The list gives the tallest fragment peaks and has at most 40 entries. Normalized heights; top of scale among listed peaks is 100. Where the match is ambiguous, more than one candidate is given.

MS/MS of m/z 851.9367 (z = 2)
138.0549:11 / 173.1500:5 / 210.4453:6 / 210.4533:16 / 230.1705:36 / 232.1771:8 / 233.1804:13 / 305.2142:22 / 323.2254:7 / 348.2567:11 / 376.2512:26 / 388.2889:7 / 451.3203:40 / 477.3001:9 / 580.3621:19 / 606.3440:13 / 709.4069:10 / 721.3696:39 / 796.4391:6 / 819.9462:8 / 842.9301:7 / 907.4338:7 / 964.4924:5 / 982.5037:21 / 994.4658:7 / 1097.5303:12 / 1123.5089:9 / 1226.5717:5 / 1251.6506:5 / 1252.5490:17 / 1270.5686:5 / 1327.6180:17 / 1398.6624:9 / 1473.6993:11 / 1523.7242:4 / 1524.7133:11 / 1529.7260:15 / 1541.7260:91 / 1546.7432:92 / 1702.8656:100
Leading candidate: (+304.21)-ATEDEGSEQ(+0.98)K(+304.21) [99%]
Organism: Homo sapiens; Stretches of unproven order: E5-G6
Peak assignments: intact tag at 305.21 | a1 at 348.26 | b1 at 376.25 | y1 at 451.32 | b2 at 477.30 | y2 at 580.36 | b3 at 606.34 | y3 at 709.41 | b4 at 721.37 | y4 at 796.44 | prec-H2O²⁺ at 842.93 | b6 at 907.43 | y6-H2O at 964.49 | y6 at 982.50 | b7 at 994.47 | y7 at 1097.53 | b8 at 1123.51 | y8 at 1226.57 | b9 at 1252.55 | y9 at 1327.62 | prec at 1702.87

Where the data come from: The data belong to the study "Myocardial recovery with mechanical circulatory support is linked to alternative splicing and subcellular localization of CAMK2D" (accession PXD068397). Organism: Homo sapiens. Digestion of the proteins employed trypsin. These spectra were measured on Q Exactive HF-X. Peaks come from MaxQuant's processed lists, in which most multiply charged fragments are given as 1+.